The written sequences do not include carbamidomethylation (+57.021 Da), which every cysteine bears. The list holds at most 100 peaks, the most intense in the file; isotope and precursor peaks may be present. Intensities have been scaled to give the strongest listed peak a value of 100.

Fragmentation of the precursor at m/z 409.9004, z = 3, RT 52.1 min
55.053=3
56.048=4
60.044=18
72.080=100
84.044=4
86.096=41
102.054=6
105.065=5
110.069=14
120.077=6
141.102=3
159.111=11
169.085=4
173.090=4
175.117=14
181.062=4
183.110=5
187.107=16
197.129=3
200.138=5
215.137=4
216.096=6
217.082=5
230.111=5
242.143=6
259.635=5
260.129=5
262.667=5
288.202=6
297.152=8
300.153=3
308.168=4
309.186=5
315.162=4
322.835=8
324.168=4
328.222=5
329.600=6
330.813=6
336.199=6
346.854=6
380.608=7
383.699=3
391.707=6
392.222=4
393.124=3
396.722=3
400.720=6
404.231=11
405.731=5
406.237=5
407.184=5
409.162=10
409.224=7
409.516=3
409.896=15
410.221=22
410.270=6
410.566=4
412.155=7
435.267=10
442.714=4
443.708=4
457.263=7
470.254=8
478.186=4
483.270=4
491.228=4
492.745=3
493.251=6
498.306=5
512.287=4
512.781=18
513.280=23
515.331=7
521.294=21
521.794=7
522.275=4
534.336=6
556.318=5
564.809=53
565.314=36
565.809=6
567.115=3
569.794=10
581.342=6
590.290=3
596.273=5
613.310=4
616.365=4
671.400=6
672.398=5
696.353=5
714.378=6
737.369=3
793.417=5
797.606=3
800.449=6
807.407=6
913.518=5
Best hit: VSQLEHVFIR - 99%
Share of listed intensity explained: 59%; Backbone bonds with an ion: 9 of 9; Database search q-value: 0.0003; Order not shown by the fragments: none
Explained peaks:
175.12	y1 +R
288.20	y2 +I
435.27	y3 +F
534.34	y4 +V
671.40	y5 +H
336.20	y5^2
800.45	y6 +E
400.72	y6^2
913.52	y7 +L
457.26	y7^2
521.29	y8^2 +Q
564.81	y9^2 +S
187.11	b2 +VS
315.16	b3 +Q
793.42	b7
512.29	y8-H2O^2
512.78	y8-NH3^2
297.15	b3-H2O
159.11	a2
404.23	prec-NH3^3
409.90	prec^3
216.10	int. SQ
60.04	S immonium
72.08	V immonium
84.04	E-H2O immonium
86.10	L/I immonium
102.05	E immonium
110.07	H immonium
513.28	y8-NH3^2 isotope
521.79	y8^2 isotope
565.31	y9^2 isotope
672.40	y5 isotope

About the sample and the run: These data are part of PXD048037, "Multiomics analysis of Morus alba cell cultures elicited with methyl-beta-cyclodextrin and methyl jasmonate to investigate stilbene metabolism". Sample origin: Morus alba. Conditions of this sample: material: suspension culture cells; extract: total protein, phenol extraction, tryptic digest. Digestion was done with trypsin. Instrument: 6550 iFunnel Q-TOF LC/MS (fragmentation by CID).